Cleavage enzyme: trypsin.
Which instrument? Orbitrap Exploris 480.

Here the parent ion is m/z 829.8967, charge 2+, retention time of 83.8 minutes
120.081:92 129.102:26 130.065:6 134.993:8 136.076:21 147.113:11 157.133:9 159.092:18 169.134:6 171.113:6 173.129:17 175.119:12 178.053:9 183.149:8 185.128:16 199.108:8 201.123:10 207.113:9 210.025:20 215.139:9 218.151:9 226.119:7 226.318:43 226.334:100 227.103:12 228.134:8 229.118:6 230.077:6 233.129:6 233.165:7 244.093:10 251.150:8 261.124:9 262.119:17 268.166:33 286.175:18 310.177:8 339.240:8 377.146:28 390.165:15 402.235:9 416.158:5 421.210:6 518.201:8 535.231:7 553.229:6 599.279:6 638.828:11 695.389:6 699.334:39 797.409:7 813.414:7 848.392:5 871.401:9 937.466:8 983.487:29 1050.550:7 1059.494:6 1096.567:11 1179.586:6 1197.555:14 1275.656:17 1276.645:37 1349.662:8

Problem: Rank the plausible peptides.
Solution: FNDWLGNLPYEYK
Confidence: secure, 99%

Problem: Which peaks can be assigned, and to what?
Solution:
mz,ion
120.081,Imm-F
129.102,y1-H2O+
136.076,Imm-Y
147.113,y1+
159.092,Imm-W
262.119,b2+
310.177,y2+
377.146,b3+
390.165,internal PYE
416.158,internal NDW
421.210,y3-H2O+
553.229,internal PYEY
699.334,y5+
983.487,y8+
1096.567,y9+

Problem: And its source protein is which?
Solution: Metallophosphoesterase MPPED2 (Mpped2, B1WBP0), residues 99 to 111.

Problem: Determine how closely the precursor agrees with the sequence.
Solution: Referenced to the computed m/z of 829.8961, the error is +0.7 ppm.

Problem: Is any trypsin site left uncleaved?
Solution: It has none.

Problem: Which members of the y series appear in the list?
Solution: y1, y2, y5, y8 and y9.